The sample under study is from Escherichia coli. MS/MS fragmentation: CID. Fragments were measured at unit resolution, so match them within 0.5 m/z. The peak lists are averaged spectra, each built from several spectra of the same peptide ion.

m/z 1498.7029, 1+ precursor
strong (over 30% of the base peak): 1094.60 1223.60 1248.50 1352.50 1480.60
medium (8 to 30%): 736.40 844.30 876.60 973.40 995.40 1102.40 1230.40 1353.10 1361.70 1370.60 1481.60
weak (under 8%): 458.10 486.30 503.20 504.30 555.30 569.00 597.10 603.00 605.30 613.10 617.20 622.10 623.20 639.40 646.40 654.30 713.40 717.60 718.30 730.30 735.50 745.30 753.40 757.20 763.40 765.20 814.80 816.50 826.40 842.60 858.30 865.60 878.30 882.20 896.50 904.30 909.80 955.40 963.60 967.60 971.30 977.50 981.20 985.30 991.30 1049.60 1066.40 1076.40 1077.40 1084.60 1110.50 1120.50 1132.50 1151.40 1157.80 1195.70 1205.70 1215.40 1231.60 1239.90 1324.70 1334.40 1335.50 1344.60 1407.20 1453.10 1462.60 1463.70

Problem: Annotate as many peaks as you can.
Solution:
1248.50 y10
1480.60 p-H2O
1352.50 b11
1223.60 b10
1094.60 b9
995.40 b8
876.60 y7
973.40 y8-H2O
1361.70 y11
1230.40 y10-H2O
736.40 b6
1231.60 y10-H2O M+1
977.50 b8-H2O

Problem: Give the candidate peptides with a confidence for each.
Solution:
#1 HLPC[Carbamidomethyl]DIC[Carbamidomethyl]VVEEK [0.99]

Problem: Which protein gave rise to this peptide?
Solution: Glycerol uptake facilitator protein (glpF, P0AER0), residues 258 to 269.

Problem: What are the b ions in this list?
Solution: b6, b8, b9, b10 and b11.